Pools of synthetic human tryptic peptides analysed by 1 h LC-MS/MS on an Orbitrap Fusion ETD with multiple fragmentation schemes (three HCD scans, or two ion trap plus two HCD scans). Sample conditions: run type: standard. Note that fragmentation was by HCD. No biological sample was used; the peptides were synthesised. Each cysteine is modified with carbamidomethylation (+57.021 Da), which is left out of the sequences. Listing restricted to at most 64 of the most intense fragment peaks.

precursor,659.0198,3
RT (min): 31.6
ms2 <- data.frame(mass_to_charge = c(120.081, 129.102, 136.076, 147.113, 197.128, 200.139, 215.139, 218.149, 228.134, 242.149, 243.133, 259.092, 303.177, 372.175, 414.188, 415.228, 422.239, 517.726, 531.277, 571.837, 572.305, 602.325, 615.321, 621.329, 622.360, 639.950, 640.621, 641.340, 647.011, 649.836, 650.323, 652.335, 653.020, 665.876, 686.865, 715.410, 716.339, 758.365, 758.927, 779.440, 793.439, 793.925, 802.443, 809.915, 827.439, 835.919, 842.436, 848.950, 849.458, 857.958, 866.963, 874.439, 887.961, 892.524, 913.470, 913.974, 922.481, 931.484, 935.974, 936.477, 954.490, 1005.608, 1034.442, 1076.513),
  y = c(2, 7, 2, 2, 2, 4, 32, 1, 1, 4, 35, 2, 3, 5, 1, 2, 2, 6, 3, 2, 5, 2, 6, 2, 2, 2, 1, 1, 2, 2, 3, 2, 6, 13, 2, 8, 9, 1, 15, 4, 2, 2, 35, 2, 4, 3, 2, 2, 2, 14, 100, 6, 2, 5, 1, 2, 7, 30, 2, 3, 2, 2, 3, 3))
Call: LEESSVSTHLITKQGFAK - 0.99
Modifications: none
Precursor error: -2.3 ppm
Cleavages seen: 14 of 17
Interpreted peaks:
m/z 120.081: immonium F
m/z 129.102: y1-H2O
m/z 147.113: y1
m/z 200.139: y2-H2O
m/z 215.139: a2
m/z 218.149: y2
m/z 243.133: b2
m/z 259.092: internal-EE
m/z 372.175: b3
m/z 415.228: internal-TKQG
m/z 422.239: y4
m/z 571.837: y10^2+
m/z 621.329: y17^3+
m/z 622.360: y11^2+
m/z 653.020: prec-H2O^3+
m/z 665.876: y12^2+
m/z 715.410: y13^2+
m/z 758.927: y14^2+
m/z 779.440: y7
m/z 793.439: y15-H2O^2+
m/z 793.925: y15-NH3^2+
m/z 802.443: y15^2+
m/z 857.958: y16-H2O^2+
m/z 866.963: y16^2+
m/z 892.524: y8
m/z 922.481: y17-H2O^2+
m/z 931.484: y17^2+
m/z 1005.608: y9